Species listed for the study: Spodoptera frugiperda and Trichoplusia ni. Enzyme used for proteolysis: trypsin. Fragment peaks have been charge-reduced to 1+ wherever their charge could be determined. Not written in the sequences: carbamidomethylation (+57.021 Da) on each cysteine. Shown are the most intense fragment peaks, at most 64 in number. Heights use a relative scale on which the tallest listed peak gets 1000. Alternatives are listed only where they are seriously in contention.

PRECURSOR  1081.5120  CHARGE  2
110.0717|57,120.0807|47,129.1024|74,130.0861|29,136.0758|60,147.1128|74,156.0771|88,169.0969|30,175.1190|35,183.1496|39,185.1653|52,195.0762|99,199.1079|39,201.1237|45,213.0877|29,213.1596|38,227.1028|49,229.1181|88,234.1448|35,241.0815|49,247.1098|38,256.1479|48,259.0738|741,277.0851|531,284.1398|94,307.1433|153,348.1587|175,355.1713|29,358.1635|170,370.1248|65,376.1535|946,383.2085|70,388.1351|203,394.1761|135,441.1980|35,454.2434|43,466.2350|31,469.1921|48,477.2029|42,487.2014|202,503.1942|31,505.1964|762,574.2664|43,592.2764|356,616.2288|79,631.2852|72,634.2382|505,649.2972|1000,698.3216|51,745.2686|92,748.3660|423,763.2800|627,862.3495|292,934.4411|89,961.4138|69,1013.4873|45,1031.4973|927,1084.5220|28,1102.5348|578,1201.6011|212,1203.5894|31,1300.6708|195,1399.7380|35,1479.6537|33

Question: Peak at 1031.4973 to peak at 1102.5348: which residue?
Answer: For a gap of 71.0375, the match is alanine (A), with residue mass 71.0371.

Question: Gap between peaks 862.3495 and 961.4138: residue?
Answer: A gap of 99.0643 fits valine (V), residue mass 99.0684.

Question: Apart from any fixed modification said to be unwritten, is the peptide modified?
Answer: Yes, acetylation on the N-terminus and oxidation on M2.

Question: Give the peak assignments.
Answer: 129.1024 (y1-H2O) | 130.0861 (y1-NH3) | 147.1128 (y1) | 169.0969 (internal-AP) | 199.1079 (internal-PT) | 201.1237 (internal-VE-CO) | 213.0877 (b2-CH4SO) | 229.1181 (internal-VE) | 247.1098 (internal-M(+15.99)V) | 259.0738 (b2-H2O) | 277.0851 (b2) | 284.1398 (internal-PW) | 307.1433 (y2) | 348.1587 (a3) | 358.1635 (internal-VEE) | 370.1248 (internal-EEE-H2O) | 376.1535 (b3) | 383.2085 (internal-PWV) | 388.1351 (internal-EEE) | 394.1761 (y3) | 441.1980 (b4-CH4SO) | 454.2434 (internal-VAPW) | 477.2029 (a4) | 487.2014 (internal-VEEE) | 505.1964 (b4) | 574.2664 (y5-H2O) | 592.2764 (y5) | 616.2288 (b5-H2O) | 631.2852 (y6-H2O) | 634.2382 (b5) | 649.2972 (y6) | 745.2686 (b6-H2O) | 748.3660 (y7) | 763.2800 (b6) | 862.3495 (b7) | 934.4411 (y8) | 961.4138 (b8) | 1013.4873 (y9-H2O) | 1031.4973 (y9) | 1084.5220 (y10-H2O) | 1102.5348 (y10) | 1201.6011 (y11) | 1300.6708 (y12) | 1399.7380 (y13)

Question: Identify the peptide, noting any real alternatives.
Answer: (+42.01)-SM(+15.99)VEEEVVVAPWVGPTSCK
How sure: 99%

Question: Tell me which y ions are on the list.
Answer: y1, y2, y3, y5, y6, y7, y8, y9, y10, y11, y12 and y13.

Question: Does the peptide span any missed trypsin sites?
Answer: No missed cleavages.

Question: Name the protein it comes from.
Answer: Uncharacterized protein LOC118267580 (LOC118267580, A0A9R0EJF4, Spodoptera frugiperda), residues 2 to 20 (not unique: other genes encoding it, 1).